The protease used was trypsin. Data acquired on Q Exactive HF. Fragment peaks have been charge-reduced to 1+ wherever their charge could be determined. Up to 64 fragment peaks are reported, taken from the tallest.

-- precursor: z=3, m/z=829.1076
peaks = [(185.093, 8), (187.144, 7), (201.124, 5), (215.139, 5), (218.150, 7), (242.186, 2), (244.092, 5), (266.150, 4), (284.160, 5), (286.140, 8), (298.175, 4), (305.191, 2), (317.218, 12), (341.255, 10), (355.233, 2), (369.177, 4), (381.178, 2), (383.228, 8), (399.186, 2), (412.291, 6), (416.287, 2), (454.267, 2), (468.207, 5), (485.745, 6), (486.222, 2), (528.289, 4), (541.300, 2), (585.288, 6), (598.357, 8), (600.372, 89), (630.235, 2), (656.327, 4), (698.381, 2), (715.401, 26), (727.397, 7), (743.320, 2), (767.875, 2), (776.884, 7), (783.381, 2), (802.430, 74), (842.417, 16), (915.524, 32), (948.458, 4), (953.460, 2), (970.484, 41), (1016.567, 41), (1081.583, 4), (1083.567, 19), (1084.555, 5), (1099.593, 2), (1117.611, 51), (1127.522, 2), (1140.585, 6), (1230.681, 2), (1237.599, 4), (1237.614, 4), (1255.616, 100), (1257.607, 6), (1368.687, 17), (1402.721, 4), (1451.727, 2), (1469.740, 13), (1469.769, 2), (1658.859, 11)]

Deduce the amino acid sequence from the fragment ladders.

The neutral mass of the precursor (m/z 829.1076, 3+) is 2484.301 Da.

y ladder (C-terminus first), start = water + proton (19.018):
y2 218.150: +199.132 = tentatively A + K, order unknown
y3 317.218: +99.068 = V
y4 416.287: +99.069 = V
y6 600.372: +184.085 = tentatively P + S, order unknown
y7 715.401: +115.029 = D
y8 802.430: +87.029 = S
y9 915.524: +113.094 = L/I
y10 1016.567: +101.043 = T
y11 1117.611: +101.044 = T
y12 1230.681: +113.070 = L/I
MH+ minus the last y ion: 1254.63 = an unassigned stretch

With a proton (1.007) as the starting point, the b ladder from the N-terminus reads:
b2 242.186: +241.179 = tentatively K + L/I, order unknown
b3 341.255: +99.069 = V
b4 412.291: +71.036 = A
b ion 598.357: +186.066 = tentatively W, or A + D, or E + G, order unknown
b ion 727.397: +129.040 = E
b ion 842.417: +115.020 = D
b ion 970.484: +128.067 = Q
b ion 1083.567: +113.083 = L/I
b ion 1140.585: +57.018 = G
b ion 1255.616: +115.031 = D
b ion 1368.687: +113.071 = L/I
b ion 1469.740: +101.053 = T

Sequence with mass gaps: {241.179}VA{186.066}EDQLGDLTTLSD{184.085}VV{199.132}. L stands for leucine or isoleucine, which have the same mass.

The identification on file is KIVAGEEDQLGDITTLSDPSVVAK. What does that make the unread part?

241.179 Da is KI, whose residues add up to 241.179.
186.066 Da is GE, whose residues add up to 186.064.
184.085 Da is PS, whose residues add up to 184.085.
199.132 Da is AK, whose residues add up to 199.132.
The peptide's calculated mass is 2484.296 Da.

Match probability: 99%
Peak identities: [(1255.616, "b12"), (600.372, "y6"), (802.430, "y8"), (1117.611, "y11"), (970.484, "b9"), (1016.567, "y10"), (915.524, "y9"), (715.401, "y7"), (1083.567, "b10"), (1368.687, "b13"), (842.417, "b8"), (1469.740, "b14"), (317.218, "y3"), (341.255, "b3"), (598.357, "b6"), (286.140, "internal LGD"), (383.228, "internal PSVV"), (185.093, "internal PS"), (727.397, "b7"), (187.144, "internal IT-CO"), (218.150, "y2"), (412.291, "b4"), (1140.585, "b11"), (485.745, "b9^2+"), (244.092, "internal DQ"), (284.160, "internal PSV"), (215.139, "internal IT"), (201.124, "y2-NH3"), (266.150, "internal PSV-H2O"), (1237.599, "b12-H2O"), (1451.727, "b14-H2O"), (953.460, "b9-NH3"), (1099.593, "y11-H2O"), (242.186, "b2"), (454.267, "internal PSVVA"), (416.287, "y4"), (486.222, "internal EDQL"), (1230.681, "y12"), (399.186, "internal DPSV")]